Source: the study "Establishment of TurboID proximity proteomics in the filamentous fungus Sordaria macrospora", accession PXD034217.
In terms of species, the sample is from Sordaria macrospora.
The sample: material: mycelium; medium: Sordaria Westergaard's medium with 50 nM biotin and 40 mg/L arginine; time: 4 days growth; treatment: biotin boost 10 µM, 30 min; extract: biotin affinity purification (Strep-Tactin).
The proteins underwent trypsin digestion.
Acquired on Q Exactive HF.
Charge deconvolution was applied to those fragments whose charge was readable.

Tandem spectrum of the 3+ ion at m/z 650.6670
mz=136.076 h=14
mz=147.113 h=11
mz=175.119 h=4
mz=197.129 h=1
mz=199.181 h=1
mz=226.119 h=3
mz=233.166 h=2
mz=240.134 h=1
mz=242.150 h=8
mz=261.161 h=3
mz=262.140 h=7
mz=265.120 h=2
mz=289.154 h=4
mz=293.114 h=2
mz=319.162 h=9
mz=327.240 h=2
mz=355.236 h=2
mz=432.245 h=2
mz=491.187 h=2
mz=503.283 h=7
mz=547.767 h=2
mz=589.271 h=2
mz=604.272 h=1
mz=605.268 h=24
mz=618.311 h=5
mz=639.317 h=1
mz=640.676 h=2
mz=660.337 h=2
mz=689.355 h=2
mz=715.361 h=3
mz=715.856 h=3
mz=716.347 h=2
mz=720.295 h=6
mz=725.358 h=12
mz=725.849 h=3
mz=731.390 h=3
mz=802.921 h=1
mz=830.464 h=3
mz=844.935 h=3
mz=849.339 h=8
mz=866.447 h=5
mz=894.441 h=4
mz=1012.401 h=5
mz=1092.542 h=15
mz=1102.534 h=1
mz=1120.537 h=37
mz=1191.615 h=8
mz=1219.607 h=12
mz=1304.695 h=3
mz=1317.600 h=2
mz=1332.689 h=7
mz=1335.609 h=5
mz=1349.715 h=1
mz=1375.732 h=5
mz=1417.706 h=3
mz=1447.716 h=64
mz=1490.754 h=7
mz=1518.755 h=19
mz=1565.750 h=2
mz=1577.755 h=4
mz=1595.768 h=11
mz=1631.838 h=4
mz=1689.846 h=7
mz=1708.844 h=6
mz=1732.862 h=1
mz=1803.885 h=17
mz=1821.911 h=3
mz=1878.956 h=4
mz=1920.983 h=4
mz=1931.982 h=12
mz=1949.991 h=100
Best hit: AGLIFIGPSPEVIDALGDK, carrying a calcium ion in place of two protons (+37.947 Da) at an undetermined site
P(correct): 0.90
Protein match: Pyruvate carboxylase (SMACR_05967, A0A8S8ZUM7) | Protein positions: 121-139
Peaks accounted for: {"y1": 147.113, "internal IF-28": 233.166, "b3": 242.150, "internal IF": 261.161, "y2": 262.140, "y3": 319.162, "a4": 327.240, "b4": 355.236, "y4": 432.245, "y5": 503.283, "y6": 618.311, "y7": 731.390, "y8": 830.464, "a11": 1092.542, "b11-18": 1102.534, "b11": 1120.537, "a12": 1191.615, "b12": 1219.607, "a13": 1304.695, "y13-18": 1317.600, "b13": 1332.689, "y13": 1335.609, "b14": 1447.716, "a15": 1490.754, "b15": 1518.755, "y15-18": 1577.755, "y15": 1595.768, "b16": 1631.838, "y16": 1708.844, "b18": 1803.885, "y18": 1878.956, "precursor": 1949.991}